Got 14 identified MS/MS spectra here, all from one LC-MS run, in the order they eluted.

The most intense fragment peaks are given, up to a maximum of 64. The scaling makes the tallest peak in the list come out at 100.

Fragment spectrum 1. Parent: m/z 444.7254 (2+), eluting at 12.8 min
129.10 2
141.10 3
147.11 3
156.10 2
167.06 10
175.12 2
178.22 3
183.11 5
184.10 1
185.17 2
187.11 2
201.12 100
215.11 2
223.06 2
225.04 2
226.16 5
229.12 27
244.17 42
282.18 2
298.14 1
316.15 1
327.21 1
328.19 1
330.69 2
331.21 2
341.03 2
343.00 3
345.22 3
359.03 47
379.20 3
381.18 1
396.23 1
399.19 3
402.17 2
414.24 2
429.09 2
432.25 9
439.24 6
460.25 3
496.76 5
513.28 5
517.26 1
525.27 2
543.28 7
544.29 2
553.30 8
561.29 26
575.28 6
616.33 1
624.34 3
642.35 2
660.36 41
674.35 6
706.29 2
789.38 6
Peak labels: [(175.12, "y(1)"), (187.11, "a(2)"), (215.11, "b(2)"), (331.21, "y(3)"), (460.25, "y(4)"), (575.28, "y(5)"), (674.35, "y(6)"), (789.38, "y(7)")]
Peptide: VDVDEVGR
Match probability: 90%
Modified residues: none
Mass error: +1.6 ppm
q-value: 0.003
Likely also present: DLVESTPK, charge 2, m/z 444.74; its peaks: y(1) 147.11, b(2) 229.12, y(2) 244.17, y(3) 345.22, y(4) 432.25, y(5) 561.29, y(6) 660.36

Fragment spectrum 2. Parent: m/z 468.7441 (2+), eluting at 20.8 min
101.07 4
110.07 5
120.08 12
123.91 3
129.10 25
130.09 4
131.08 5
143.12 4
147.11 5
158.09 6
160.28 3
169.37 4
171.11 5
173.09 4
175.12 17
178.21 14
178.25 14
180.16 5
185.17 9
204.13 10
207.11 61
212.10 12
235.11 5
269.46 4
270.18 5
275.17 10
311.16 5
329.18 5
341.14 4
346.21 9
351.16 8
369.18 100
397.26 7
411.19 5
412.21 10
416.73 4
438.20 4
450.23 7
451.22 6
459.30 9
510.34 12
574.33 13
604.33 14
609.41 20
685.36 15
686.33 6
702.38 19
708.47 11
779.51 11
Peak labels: [(101.07, "immonium Q"), (120.08, "immonium F"), (129.10, "y(1)-H2O"), (130.09, "y(1)-NH3"), (147.11, "y(1)"), (204.13, "y(2)"), (207.11, "a(2)"), (235.11, "b(2)"), (275.17, "y(3)"), (329.18, "y(4)-NH3"), (346.21, "y(4)"), (459.30, "y(5)"), (574.33, "y(6)"), (685.36, "y(7)-NH3"), (702.38, "y(7)")]
Peptide: SFQDLAAGK
Match probability: 99%
Modified residues: none
Mass error: +2.6 ppm
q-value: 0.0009

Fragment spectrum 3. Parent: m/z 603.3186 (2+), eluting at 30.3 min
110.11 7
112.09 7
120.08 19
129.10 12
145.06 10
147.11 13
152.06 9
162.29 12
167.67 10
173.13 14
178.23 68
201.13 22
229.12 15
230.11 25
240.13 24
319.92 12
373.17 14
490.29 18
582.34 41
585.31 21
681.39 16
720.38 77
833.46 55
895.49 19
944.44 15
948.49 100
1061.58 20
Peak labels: [(129.10, "y(1)-H2O"), (145.06, "b(2)"), (147.11, "y(1)"), (173.13, "internal SL-CO"), (201.13, "internal SL"), (240.13, "b(3)-H2O"), (373.17, "b(4)"), (490.29, "y(4)"), (720.38, "y(6)"), (833.46, "y(7)"), (948.49, "y(8)"), (1061.58, "y(9)")]
Peptide: GSLDLTEETIK
Match probability: 99%
Modified residues: none
Mass error: +3.3 ppm
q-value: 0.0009

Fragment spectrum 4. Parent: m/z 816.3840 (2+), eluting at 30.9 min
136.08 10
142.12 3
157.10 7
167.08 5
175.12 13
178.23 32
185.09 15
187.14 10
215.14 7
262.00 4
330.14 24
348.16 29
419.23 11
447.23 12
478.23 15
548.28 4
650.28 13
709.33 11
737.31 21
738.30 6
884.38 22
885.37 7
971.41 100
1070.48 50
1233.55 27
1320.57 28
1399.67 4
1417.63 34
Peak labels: [(136.08, "immonium Y"), (157.10, "internal PS-CO"), (167.08, "internal PS-H2O"), (175.12, "y(1)"), (185.09, "internal PS"), (187.14, "a(2)"), (215.14, "b(2)"), (330.14, "internal PSY-H2O"), (348.16, "internal PSY"), (447.23, "internal PSYV"), (478.23, "y(4)"), (650.28, "y(6)"), (737.31, "y(7)"), (884.38, "y(8)"), (971.41, "y(9)"), (1070.48, "y(10)"), (1233.55, "y(11)"), (1320.57, "y(12)"), (1417.63, "y(13)")]
Peptide: ITPSYVSFSGDSTDR
Match probability: 99%
Modified residues: none
Mass error: +3.7 ppm
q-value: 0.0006

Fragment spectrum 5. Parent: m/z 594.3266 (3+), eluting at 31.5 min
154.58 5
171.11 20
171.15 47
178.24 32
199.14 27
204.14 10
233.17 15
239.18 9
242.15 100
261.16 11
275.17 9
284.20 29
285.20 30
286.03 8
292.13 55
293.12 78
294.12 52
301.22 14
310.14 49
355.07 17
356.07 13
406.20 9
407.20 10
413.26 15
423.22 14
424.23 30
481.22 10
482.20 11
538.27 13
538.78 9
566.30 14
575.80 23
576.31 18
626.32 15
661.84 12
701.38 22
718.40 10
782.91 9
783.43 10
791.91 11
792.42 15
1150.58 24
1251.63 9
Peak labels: [(171.15, "a(2)"), (199.14, "b(2)"), (204.14, "y(2)"), (242.15, "internal IAG"), (275.17, "y(3)"), (575.80, "y(11)++"), (626.32, "y(12)++"), (661.84, "y(13)++"), (701.38, "y(7)"), (782.91, "y(15)-H2O++"), (791.91, "y(15)++"), (1150.58, "y(11)"), (1251.63, "y(12)")]
Peptide: VVFLATPTHNPDTIAGK
Match probability: 90%
Modified residues: none
Mass error: +3.4 ppm
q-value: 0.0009

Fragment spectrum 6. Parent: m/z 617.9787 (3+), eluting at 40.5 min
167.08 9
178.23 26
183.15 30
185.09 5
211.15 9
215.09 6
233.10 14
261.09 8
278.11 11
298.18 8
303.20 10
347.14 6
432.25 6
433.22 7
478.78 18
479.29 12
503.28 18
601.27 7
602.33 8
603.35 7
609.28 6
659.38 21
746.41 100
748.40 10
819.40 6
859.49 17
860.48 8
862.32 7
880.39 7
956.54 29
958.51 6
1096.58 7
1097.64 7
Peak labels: [(183.15, "internal PI-CO"), (211.15, "internal PI"), (233.10, "a(2)"), (261.09, "b(2)"), (278.11, "internal YN"), (298.18, "internal PIS"), (303.20, "y(3)"), (432.25, "y(4)"), (478.78, "y(10)++"), (503.28, "y(5)"), (659.38, "y(7)"), (746.41, "y(8)"), (859.49, "y(9)"), (956.54, "y(10)"), (1096.58, "y(12)-H2O")]
Peptide: EMYNSLGTPISGVAEGVK
Match probability: 90%
Modified residues: none
Mass error: +3.2 ppm
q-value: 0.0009

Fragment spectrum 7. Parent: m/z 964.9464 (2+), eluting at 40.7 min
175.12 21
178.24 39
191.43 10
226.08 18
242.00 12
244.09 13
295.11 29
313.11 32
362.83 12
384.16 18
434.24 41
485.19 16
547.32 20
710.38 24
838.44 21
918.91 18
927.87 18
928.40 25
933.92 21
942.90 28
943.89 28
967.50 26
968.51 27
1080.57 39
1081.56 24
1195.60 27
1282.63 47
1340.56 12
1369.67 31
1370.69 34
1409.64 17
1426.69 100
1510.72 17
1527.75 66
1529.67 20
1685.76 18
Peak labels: [(175.12, "y(1)"), (226.08, "b(2)-H2O"), (244.09, "b(2)"), (313.11, "b(3)-H2O"), (384.16, "b(4)-H2O"), (434.24, "y(4)"), (485.19, "b(5)-H2O"), (547.32, "y(5)"), (710.38, "y(6)"), (838.44, "y(7)"), (967.50, "y(8)"), (1080.57, "y(9)"), (1195.60, "y(10)"), (1282.63, "y(11)"), (1369.67, "y(12)"), (1409.64, "y(13)-NH3"), (1426.69, "y(13)"), (1510.72, "y(14)-NH3"), (1527.75, "y(14)")]
Peptide: ENSATGSSDLEQYLSTAR
Match probability: 99%
Modified residues: none
Mass error: +1.2 ppm
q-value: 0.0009

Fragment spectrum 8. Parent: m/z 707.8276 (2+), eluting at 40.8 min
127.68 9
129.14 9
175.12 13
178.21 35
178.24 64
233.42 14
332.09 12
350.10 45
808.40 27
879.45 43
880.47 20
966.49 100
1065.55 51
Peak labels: [(175.12, "y(1)"), (332.09, "b(3)-H2O"), (350.10, "b(3)"), (879.45, "y(7)"), (966.49, "y(8)"), (1065.55, "y(9)")]
Peptide: DSM[Oxidation]VSAFQWATR
Match probability: 90%
Modified residues: oxidation on M3
Mass error: +4.2 ppm
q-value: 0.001

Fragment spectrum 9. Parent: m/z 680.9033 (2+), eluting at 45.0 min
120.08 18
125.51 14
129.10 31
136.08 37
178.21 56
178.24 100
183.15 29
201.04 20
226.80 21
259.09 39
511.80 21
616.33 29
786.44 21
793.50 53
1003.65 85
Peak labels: [(259.09, "b(2)"), (793.50, "y(7)"), (1003.65, "y(9)")]
Peptide: EEVPIGIVVHLR
Match probability: 90%
Modified residues: none
Mass error: +3.4 ppm
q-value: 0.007

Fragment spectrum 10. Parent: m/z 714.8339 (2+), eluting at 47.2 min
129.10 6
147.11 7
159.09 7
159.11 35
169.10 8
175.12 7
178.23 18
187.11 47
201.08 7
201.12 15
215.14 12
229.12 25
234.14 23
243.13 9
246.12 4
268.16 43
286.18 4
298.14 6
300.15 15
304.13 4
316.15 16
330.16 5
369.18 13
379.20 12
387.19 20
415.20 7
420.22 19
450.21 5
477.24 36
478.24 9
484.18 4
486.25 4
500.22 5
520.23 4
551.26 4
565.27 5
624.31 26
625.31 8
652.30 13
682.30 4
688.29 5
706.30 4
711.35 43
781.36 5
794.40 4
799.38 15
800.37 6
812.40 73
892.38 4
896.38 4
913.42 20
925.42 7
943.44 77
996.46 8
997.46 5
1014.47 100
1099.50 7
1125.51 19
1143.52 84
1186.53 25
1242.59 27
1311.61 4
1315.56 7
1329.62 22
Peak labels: [(159.09, "immonium W"), (175.12, "y(1)"), (215.14, "a(2)"), (243.13, "b(2)"), (330.16, "b(3)"), (379.20, "y(3)"), (565.27, "y(5)"), (652.30, "y(6)"), (781.36, "y(7)-H2O"), (799.38, "y(7)"), (896.38, "y(8)-NH3"), (913.42, "y(8)"), (1099.50, "y(9)"), (1186.53, "y(10)"), (1315.56, "y(11)")]
Peptide: IESWNFSADGFR
Match probability: 90%
Modified residues: none
Mass error: +4.4 ppm
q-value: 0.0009

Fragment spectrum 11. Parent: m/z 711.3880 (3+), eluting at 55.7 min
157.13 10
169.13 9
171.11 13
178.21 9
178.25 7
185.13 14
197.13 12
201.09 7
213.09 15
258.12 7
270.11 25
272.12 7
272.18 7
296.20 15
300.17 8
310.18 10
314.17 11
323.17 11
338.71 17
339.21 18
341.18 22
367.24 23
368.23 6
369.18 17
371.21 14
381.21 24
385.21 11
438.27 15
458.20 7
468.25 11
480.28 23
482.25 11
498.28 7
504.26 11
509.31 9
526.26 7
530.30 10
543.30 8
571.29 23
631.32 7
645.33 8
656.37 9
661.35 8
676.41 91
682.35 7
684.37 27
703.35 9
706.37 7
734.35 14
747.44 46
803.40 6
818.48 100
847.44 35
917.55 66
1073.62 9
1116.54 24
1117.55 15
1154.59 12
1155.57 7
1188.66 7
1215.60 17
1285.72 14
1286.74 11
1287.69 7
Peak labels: [(157.13, "a(2)"), (169.13, "internal PV-CO"), (171.11, "internal VA"), (185.13, "b(2)"), (197.13, "internal PV"), (201.09, "internal AE"), (213.09, "internal PD"), (258.12, "internal AW"), (270.11, "internal PDG"), (272.12, "internal AEA"), (296.20, "internal PVV"), (300.17, "internal WL"), (310.18, "y(2)"), (314.17, "b(3)"), (338.71, "y(6)++"), (367.24, "internal APVV"), (369.18, "internal PDGV"), (371.21, "internal AWL"), (381.21, "y(3)"), (385.21, "b(4)"), (458.20, "internal AEAW"), (468.25, "internal PDGVV"), (480.28, "y(4)"), (530.30, "internal PVVAY"), (543.30, "a(5)"), (571.29, "b(5)"), (676.41, "y(6)"), (684.37, "b(6)"), (747.44, "y(7)"), (818.48, "y(8)"), (847.44, "b(7)"), (917.55, "y(9)"), (1073.62, "y(11)"), (1116.54, "b(10)"), (1188.66, "y(12)"), (1215.60, "b(11)"), (1285.72, "y(13)")]
Peptide: LAEAWLYPDGVVAAPVVAYK
Match probability: 99%
Modified residues: none
Mass error: +3.2 ppm
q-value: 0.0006

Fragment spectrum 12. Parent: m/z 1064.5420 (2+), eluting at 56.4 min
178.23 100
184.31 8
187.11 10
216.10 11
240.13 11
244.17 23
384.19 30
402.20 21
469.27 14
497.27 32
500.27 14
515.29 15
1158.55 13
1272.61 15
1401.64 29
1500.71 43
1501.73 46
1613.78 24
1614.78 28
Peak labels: [(187.11, "b(2)"), (216.10, "internal NT"), (244.17, "y(2)"), (384.19, "b(4)-H2O"), (402.20, "b(4)"), (497.27, "b(5)-H2O"), (515.29, "b(5)"), (1158.55, "y(9)"), (1272.61, "y(10)"), (1401.64, "y(11)"), (1500.71, "y(12)"), (1613.78, "y(13)"), (1614.78, "y(13) isotope")]
Peptide: SVNTLIVENFNSYFQQPK
Match probability: 90%
Modified residues: none
Mass error: +2.7 ppm
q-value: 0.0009

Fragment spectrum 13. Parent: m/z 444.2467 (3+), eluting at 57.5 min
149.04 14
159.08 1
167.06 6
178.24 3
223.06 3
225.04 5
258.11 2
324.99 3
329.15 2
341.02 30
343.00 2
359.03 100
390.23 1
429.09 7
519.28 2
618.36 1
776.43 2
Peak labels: [(159.08, "a(2)"), (258.11, "b(3)"), (329.15, "b(4)"), (390.23, "y(4)"), (519.28, "y(5)"), (776.43, "y(8)")]
Peptide: DAAALISAVEAATK
Match probability: 90%
Modified residues: none
Mass error: +3.2 ppm
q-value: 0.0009

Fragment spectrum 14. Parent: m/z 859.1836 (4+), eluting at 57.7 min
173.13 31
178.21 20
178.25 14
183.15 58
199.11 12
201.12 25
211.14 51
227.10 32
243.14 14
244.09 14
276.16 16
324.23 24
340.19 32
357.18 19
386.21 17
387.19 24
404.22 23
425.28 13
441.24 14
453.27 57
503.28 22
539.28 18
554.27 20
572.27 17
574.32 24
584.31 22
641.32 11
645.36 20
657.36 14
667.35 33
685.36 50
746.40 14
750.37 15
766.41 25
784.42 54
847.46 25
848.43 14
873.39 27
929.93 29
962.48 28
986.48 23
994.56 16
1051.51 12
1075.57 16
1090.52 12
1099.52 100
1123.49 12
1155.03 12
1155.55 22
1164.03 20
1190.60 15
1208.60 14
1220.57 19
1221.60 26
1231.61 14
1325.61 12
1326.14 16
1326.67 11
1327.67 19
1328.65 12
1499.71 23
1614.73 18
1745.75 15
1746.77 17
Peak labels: [(173.13, "a(2)"), (183.15, "internal PI-CO"), (199.11, "internal EP-CO"), (201.12, "b(2)"), (211.14, "internal PI"), (227.10, "internal EP"), (243.14, "y(4)-H2O++"), (244.09, "internal QD"), (276.16, "y(2)"), (324.23, "internal PII"), (340.19, "internal IEP"), (357.18, "internal VQE"), (386.21, "y(3)-H2O"), (387.19, "y(3)-NH3"), (404.22, "y(3)"), (453.27, "internal PIIE"), (503.28, "y(4)"), (554.27, "b(6)-H2O"), (572.27, "b(6)"), (574.32, "y(5)"), (584.31, "internal PEILM"), (645.36, "y(6)"), (657.36, "a(7)"), (667.35, "b(7)-H2O"), (685.36, "b(7)"), (746.40, "y(7)"), (750.37, "y(14)++"), (766.41, "b(8)-H2O"), (784.42, "b(8)"), (847.46, "y(8)"), (873.39, "y(16)++"), (929.93, "y(17)++"), (962.48, "y(9)"), (986.48, "y(18)++"), (994.56, "b(10)"), (1075.57, "y(10)"), (1090.52, "y(20)-H2O++"), (1099.52, "y(20)++"), (1155.03, "y(21)-H2O++"), (1164.03, "y(21)++"), (1190.60, "y(11)"), (1220.57, "y(22)++"), (1327.67, "y(12)"), (1499.71, "y(14)"), (1614.73, "y(15)")]
Peptide: TVQDAGLVPIIEPEILMDGDHDIDTTAAVQEK
Match probability: 99%
Modified residues: none
Mass error: +2.4 ppm
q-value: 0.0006

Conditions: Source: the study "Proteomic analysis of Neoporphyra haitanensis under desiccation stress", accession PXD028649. Sample: Pyropia haitanensis. Experimental condition: material: thalli; treatment: hydrated (control). Digested with trypsin. Instrument = Orbitrap Fusion Lumos; fragmentation = HCD.